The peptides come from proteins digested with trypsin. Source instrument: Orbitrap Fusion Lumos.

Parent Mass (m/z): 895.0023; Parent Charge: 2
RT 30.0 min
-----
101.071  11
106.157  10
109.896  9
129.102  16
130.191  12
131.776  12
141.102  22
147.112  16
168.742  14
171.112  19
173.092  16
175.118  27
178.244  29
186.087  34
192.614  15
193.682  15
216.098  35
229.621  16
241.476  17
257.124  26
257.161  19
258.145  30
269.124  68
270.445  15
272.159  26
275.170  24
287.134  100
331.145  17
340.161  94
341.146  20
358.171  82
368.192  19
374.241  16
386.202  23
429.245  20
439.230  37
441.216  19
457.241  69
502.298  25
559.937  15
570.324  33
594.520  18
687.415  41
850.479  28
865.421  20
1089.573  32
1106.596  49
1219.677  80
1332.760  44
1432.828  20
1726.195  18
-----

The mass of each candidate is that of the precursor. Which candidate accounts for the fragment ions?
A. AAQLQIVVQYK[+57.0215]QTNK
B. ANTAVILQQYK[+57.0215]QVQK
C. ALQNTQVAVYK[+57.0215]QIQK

Answer: B

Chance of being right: 0.90
Explained peaks:
- imm. Q, 101.071
- y1-H2O, 129.102
- y1, 147.112
- internal AV, 171.112
- internal TA, 173.092
- b2, 186.087
- internal NT, 216.098
- internal QQ, 257.124
- y2-H2O, 257.161
- y2-NH3, 258.145
- b3-H2O, 269.124
- internal TAV, 272.159
- y2, 275.170
- b3, 287.134
- b4-H2O, 340.161
- b4-NH3, 341.146
- b4, 358.171
- y3, 374.241
- internal NTAV, 386.202
- a5, 429.245
- b5-H2O, 439.230
- b5, 457.241
- y4, 502.298
- b6, 570.324
- y5, 687.415
- y6, 850.479
- y8-NH3, 1089.573
- y8, 1106.596
- y9, 1219.677
- y10, 1332.760